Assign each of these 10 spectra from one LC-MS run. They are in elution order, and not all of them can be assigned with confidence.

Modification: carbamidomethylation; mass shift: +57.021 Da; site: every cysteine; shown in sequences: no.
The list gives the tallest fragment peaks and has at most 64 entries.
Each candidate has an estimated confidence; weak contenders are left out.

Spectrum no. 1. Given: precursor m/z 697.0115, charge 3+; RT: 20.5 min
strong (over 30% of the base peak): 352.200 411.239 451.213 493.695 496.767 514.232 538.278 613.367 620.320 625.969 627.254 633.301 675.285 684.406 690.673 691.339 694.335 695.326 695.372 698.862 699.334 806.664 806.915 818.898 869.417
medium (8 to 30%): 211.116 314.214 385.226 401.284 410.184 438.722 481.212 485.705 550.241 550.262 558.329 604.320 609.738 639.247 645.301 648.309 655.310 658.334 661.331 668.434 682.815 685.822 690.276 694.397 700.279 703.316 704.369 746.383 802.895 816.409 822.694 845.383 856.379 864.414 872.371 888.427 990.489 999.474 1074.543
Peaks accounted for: y17^2 = 869.42; y7^2 = 411.24; y5 = 613.37; b3 = 352.20; y16^2 = 818.90; y6 = 684.41; y10^2 = 496.77; precursor-NH3^3 = 691.34; y3 = 401.28; b14^2 = 703.32
Putative peptide: TIHTYHSEGAGGGHAPDIIR
Estimated confidence: 0.90
Calculated monoisotopic mass: 2088.0137 Da
Neutral mass: 2088.013 Da

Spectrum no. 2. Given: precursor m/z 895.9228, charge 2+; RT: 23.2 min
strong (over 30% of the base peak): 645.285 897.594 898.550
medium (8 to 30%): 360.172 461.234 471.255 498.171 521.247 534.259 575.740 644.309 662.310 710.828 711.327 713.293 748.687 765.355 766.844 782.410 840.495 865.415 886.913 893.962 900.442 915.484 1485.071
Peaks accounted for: b5-NH3 = 645.29; precursor-H2O^2 = 886.91; b4 = 534.26; y12^2+i = 711.33; b5-H2O = 644.31; y12^2 = 710.83; y7 = 765.36; b5 = 662.31
Putative peptide: ELQYQQHVAEM(+15.99)EAAK
Estimated confidence: 0.90
Calculated monoisotopic mass: 1789.8305 Da
Neutral mass: 1789.831 Da

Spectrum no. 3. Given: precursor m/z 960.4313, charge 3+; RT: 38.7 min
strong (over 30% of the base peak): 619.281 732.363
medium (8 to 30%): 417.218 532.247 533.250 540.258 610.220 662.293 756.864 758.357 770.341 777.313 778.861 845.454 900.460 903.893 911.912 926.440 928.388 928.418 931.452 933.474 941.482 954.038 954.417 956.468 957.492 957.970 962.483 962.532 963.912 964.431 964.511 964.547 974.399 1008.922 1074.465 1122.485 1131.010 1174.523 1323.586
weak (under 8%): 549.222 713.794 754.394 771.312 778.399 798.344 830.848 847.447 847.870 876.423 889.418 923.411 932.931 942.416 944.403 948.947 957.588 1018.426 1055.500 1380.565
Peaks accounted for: y5 = 619.28; y6 = 732.36; y11 = 1323.59; b19^2 = 1074.47; b20^2 = 1131.01; precursor-H2O^3 = 954.42; y7 = 845.45; y11^2 = 662.29; y3 = 417.22; b21^2 = 1174.52; b14^2 = 778.86; b20-NH3^2 = 1122.49; b18-H2O^2 = 1008.92; b17^2 = 974.40; y4 = 532.25; b5 = 540.26; y15-H2O^2 = 903.89; b14-NH3^2 = 770.34; b13-NH3^2 = 713.79; b10 = 1055.50
Putative peptide: VAMTHPM(+15.99)AVTNCNIDM(+15.99)ESLISDQNR
Estimated confidence: 0.80
Next best: VAM(+15.99)THPMAVTNCNIDM(+15.99)ESLISDQNR (prob. 0.05)
Neutral mass: 2878.272 Da

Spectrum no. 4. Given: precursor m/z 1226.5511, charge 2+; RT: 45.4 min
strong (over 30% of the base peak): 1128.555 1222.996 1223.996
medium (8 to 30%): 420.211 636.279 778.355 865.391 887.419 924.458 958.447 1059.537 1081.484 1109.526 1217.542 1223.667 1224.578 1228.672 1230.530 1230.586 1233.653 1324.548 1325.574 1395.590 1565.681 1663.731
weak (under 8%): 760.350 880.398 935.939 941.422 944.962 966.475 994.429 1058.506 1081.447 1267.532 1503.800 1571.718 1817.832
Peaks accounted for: b13 = 1128.56; y15 = 1395.59; precursor-H2O^2 = 1217.54; y14 = 1324.55; y9 = 865.39; y8 = 778.36; y4 = 420.21; y17 = 1565.68; b11 = 958.45; y6 = 636.28; b10 = 887.42; y13 = 1267.53; y10 = 994.43; y11 = 1081.45; y8-H2O = 760.35
Putative peptide: SAEESAAAAVAVAGDASESAASESGEK
Estimated confidence: 0.90
Calculated monoisotopic mass: 2451.0885 Da
Neutral mass: 2451.088 Da

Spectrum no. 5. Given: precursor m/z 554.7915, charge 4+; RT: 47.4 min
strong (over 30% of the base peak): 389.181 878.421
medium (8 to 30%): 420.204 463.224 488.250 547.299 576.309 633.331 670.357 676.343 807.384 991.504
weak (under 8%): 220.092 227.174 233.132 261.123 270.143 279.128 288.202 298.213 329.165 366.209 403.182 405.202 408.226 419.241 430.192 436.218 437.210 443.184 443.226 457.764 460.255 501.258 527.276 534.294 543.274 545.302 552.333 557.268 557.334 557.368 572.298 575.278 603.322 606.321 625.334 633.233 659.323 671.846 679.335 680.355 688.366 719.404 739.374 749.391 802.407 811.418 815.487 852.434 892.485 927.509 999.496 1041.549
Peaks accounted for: y4-NH3 = 389.18; y5 = 463.22; y7 = 633.33; y6 = 576.31; b12^2 = 671.85; b5 = 543.27; b4 = 430.19
Putative peptide: GDKEISKDQILDQLGLGGSSR
Estimated confidence: 0.90
Calculated monoisotopic mass: 2215.1444 Da
Neutral mass: 2215.137 Da

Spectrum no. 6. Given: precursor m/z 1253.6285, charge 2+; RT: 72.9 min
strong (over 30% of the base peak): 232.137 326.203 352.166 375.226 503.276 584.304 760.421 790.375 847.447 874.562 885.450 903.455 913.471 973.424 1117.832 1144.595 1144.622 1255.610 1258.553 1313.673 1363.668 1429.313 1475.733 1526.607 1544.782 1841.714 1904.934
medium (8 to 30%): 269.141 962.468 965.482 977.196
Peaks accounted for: y17 = 1904.93; b12 = 1144.60; b10 = 903.46; y13 = 1475.73; y3 = 375.23; y8 = 847.45; b15 = 1544.78; b10-H2O = 885.45; y4 = 503.28; y7 = 760.42; b13-NH3 = 1313.67; b7-H2O = 584.30; b9 = 790.38; y9 = 962.47
Putative peptide: TSAAASLGMIQLWDVDSGLSQLDK
Estimated confidence: 0.90
Calculated monoisotopic mass: 2505.2421 Da
Neutral mass: 2505.242 Da

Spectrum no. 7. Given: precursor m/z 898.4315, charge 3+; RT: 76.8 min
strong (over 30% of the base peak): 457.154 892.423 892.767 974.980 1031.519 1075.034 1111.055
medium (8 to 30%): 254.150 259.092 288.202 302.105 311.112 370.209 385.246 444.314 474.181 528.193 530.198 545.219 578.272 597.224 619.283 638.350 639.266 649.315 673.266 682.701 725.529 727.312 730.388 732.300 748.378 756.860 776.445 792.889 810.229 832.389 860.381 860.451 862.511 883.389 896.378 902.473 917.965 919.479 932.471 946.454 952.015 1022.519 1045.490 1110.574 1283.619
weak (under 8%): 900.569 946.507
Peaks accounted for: precursor-NH3^3 = 892.77; y16^2 = 974.98; y18^2 = 1075.03; b4-NH3 = 457.15; y17^2 = 1031.52; precursor-H2O^3 = 892.42; y5 = 649.32; b5 = 545.22; y6 = 748.38; y4 = 578.27; y17-H2O^2 = 1022.52; b4 = 474.18; internal-QQI = 370.21; b5-NH3 = 528.19; b7-H2O = 727.31; internal-EE = 259.09
Putative peptide: QSEEASIDDLM(+15.99)ELVQQIVAFHM(+15.99)K
Estimated confidence: 0.90
Calculated monoisotopic mass: 2692.2724 Da
Neutral mass: 2692.273 Da

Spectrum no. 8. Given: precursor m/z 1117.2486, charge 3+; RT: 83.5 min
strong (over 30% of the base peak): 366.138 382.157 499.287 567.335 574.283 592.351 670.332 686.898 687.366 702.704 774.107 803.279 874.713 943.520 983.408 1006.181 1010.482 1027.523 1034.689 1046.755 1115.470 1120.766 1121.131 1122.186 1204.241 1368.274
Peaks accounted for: -
Putative peptide: none found
Neutral mass: 3348.724 Da

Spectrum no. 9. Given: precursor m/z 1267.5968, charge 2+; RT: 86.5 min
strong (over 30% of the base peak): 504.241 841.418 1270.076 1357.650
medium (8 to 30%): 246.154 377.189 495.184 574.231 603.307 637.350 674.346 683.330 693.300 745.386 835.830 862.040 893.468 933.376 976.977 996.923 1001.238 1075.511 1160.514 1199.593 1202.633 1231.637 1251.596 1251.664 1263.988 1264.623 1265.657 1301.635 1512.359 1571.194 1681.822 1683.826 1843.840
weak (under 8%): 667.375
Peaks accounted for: y4 = 504.24; y13 = 1357.65; y16^2 = 841.42; b9-NH3 = 1160.51; y11 = 1199.59; y6 = 674.35; y5 = 603.31; y16 = 1681.82; b4-NH3 = 574.23; b7-NH3 = 933.38; b16-NH3 = 1843.84; y2 = 246.15; y7 = 745.39
Putative peptide: QFWEFDPNLGTPEDLAAVEEAR
Estimated confidence: 0.90
Calculated monoisotopic mass: 2533.1761 Da
Neutral mass: 2533.179 Da

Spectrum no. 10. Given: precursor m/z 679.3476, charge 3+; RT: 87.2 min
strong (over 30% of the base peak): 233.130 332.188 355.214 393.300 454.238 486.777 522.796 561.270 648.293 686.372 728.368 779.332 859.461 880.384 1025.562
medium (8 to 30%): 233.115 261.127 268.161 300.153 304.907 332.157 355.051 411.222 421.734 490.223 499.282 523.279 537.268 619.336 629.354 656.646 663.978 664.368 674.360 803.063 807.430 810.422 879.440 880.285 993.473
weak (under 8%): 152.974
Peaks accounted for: y6 = 648.29; b8 = 859.46; y8 = 880.38; y7 = 779.33; y5 = 561.27; a2 = 233.13; b10-H2O = 1025.56; b2 = 261.13; y4 = 490.22; y9 = 993.47; b3 = 332.16
Putative peptide: M(+15.99)LADILSVLALTMSAEGER
Estimated confidence: 0.90
Calculated monoisotopic mass: 2035.0330 Da
Neutral mass: 2035.021 Da

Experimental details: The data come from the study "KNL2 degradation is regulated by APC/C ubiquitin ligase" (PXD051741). Source species: Arabidopsis thaliana. Sample details: extract: IgG bead affinity purification, in-gel tryptic digest. Protein digestion was performed with trypsin. Tandem mass spectra were obtained on maXis.